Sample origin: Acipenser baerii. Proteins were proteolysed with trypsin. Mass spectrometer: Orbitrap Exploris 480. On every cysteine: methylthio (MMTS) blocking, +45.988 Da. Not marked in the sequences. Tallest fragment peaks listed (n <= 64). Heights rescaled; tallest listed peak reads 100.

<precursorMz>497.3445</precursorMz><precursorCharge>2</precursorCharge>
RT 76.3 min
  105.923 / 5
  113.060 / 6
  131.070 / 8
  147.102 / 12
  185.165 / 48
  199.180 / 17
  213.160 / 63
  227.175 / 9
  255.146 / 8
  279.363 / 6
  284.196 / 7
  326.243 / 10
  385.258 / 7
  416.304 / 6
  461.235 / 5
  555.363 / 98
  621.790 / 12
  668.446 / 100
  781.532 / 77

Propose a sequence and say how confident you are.
VLILGLLPR (confidence 0.99)

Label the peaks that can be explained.
y3 385.258
y5 555.363
y6 668.446
y7 781.532
b2 213.160
b3 326.243
y2-NH3 255.146
a2 185.165
internal LI-CO 199.180
internal LI 227.175
internal ILG 284.196

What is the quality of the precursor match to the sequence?
Using the theoretical m/z of 497.3446, one obtains an error of -0.2 ppm.

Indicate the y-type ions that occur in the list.
y3, y5, y6 and y7.

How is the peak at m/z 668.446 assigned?
The signal at m/z 668.446 is annotated y6: the last 6 residues (LGLLPR), charge 1+.

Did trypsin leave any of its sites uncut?
No site was missed.